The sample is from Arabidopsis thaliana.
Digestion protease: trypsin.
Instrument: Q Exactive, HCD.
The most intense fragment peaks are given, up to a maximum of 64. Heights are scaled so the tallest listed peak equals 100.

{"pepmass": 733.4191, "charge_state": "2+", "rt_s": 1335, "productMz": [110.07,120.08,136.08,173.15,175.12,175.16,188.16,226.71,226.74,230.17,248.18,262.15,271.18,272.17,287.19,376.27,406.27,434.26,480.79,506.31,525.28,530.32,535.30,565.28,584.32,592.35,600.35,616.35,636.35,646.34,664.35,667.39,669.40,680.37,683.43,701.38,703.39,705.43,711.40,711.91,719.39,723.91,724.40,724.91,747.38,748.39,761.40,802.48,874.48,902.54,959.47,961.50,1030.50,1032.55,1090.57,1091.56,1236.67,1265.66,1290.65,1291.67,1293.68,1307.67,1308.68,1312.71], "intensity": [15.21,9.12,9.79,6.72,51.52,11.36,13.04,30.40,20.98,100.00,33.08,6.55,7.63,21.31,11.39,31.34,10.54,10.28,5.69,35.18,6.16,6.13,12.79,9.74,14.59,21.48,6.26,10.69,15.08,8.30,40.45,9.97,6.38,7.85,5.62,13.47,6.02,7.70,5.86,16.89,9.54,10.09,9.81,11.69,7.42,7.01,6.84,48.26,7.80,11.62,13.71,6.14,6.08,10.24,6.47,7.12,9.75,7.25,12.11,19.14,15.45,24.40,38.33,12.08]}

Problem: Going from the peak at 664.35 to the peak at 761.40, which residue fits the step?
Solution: The spacing comes out at 97.05. That corresponds to proline (P), residue mass 97.05.

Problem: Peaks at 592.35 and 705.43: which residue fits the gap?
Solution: It works out to 113.08, which fits leucine or isoleucine (L/I) (residue mass 113.08).

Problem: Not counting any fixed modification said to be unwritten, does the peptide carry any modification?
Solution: Yes. What should be reported: a TMT 6/10/11-plex tag on the N-terminus and a TMT 6/10/11-plex tag on K9.

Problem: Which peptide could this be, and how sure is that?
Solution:
  [TMT6plex]-GFTEPLSEK[TMT6plex]: 99%

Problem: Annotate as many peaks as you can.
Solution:
immonium F: 120.08
tag ion: 230.17
b1: 287.19
y1: 376.27
a2: 406.27
b2: 434.26
b3: 535.30
y3: 592.35
a4: 636.35
b4-18: 646.34
b4: 664.35
y4: 705.43
p-18(2+): 724.40
p-17(2+): 724.91
b5: 761.40
y5: 802.48
b6: 874.48
b7: 961.50
b8: 1090.57
b8 M+1: 1091.56

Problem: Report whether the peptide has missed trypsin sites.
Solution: None present.

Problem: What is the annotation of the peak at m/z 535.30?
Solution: The signal at m/z 535.30 corresponds to b3, namely the first 3 residues (GFT), charge 1+.